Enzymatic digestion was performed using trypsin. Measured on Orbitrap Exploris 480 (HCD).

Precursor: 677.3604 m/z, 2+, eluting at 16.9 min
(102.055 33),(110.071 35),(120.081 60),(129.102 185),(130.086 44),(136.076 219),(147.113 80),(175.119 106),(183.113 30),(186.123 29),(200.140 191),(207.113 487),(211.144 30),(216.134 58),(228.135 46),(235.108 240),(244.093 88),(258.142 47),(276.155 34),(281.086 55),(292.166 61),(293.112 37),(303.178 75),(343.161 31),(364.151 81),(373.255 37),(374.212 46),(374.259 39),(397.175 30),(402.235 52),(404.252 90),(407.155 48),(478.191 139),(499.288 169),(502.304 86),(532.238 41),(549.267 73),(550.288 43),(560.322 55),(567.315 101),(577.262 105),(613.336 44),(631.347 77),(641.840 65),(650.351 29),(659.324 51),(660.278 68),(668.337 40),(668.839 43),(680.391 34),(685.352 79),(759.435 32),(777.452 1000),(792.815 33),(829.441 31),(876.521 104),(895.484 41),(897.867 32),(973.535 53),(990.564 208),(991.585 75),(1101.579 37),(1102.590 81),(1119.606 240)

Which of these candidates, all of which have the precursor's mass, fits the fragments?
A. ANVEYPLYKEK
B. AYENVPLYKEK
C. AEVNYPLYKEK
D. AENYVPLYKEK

Answer: B

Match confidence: near certain
Marked peaks: E immonium at 102.06, y1-18 at 129.10, y1-17 at 130.09, Y immonium at 136.08, y1 at 147.11, a2 at 207.11, int PL at 211.14, b2 at 235.11, int EN at 244.09, y2-18 at 258.14, y2 at 276.16, int YK at 292.17, int YE at 293.11, int ENV at 343.16, b3 at 364.15, y3 at 404.25, int YEN at 407.16, b4 at 478.19, int PLYK at 502.30, a5 at 549.27, y4-17 at 550.29, y4 at 567.32, b5 at 577.26, int PLYKE at 631.35, y10^2+ at 641.84, precursor-17^2+ at 668.84, y6-18 at 759.44, y6 at 777.45, y7 at 876.52, y8-17 at 973.54, y8 at 990.56, y9-17 at 1102.59, y9 at 1119.61